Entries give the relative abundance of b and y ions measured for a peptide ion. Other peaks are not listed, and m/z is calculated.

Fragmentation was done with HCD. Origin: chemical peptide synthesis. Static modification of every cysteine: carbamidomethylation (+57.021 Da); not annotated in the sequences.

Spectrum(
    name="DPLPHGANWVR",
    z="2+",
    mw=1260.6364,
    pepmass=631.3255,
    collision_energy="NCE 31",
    mz_array=np.array([175.119, 213.087, 326.171, 420.217, 468.744, 525.286, 573.812, 574.310, 645.347, 702.368, 839.427, 936.480, 1049.564]),
    intensity_array=np.array([7.0, 20.0, 10.0, 43.0, 100.0, 8.0, 35.0, 14.0, 5.0, 39.0, 18.0, 92.0, 6.0]),
    annotation=["y1", "b2", "b3", "y7^2", "y8^2", "y9^2", "y10^2", "y4", "y5", "y6", "y7", "y8", "y9"]
)

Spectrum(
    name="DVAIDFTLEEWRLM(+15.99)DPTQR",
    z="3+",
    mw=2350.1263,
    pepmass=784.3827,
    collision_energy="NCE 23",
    mz_array=np.array([215.103, 286.140, 399.224, 501.278, 514.251, 609.806, 674.327, 738.849, 762.367, 795.391, 845.914, 919.449, 976.962, 1033.504, 1069.023]),
    intensity_array=np.array([28.0, 48.0, 12.0, 12.0, 4.0, 8.0, 8.0, 12.0, 8.0, 16.0, 24.0, 28.0, 100.0, 36.0, 52.0]),
    annotation=["b2", "b3", "b4", "y4", "b5", "y9^2", "y10^2", "y11^2", "b7", "y12^2", "y13^2", "y14^2", "y15^2", "y16^2", "y17^2"]
)

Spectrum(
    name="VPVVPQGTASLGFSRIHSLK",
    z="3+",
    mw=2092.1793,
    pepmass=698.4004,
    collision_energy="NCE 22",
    mz_array=np.array([147.113, 197.128, 296.197, 347.229, 395.265, 737.412, 801.442, 849.968, 873.986, 899.502, 949.036, 997.563]),
    intensity_array=np.array([1.0, 11.0, 22.0, 1.0, 26.0, 2.0, 1.0, 100.0, 1.0, 14.0, 16.0, 4.0]),
    annotation=["y1", "b2", "b3", "y3", "b4", "y14^2", "y15^2", "y16^2", "b17^2", "y17^2", "y18^2", "y19^2"]
)

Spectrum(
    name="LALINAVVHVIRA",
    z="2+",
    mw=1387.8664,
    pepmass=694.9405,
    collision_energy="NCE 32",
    mz_array=np.array([185.128, 246.156, 298.213, 489.796, 546.338, 595.367, 596.377, 602.880, 694.436, 793.504, 864.541, 978.584, 1091.668]),
    intensity_array=np.array([51.0, 11.0, 55.0, 12.0, 17.0, 31.0, 11.0, 21.0, 66.0, 36.0, 25.0, 100.0, 33.0]),
    annotation=["b2", "y2", "b3", "y9^2", "y10^2", "y5", "b6", "y11^2", "y6", "y7", "y8", "y9", "y10"]
)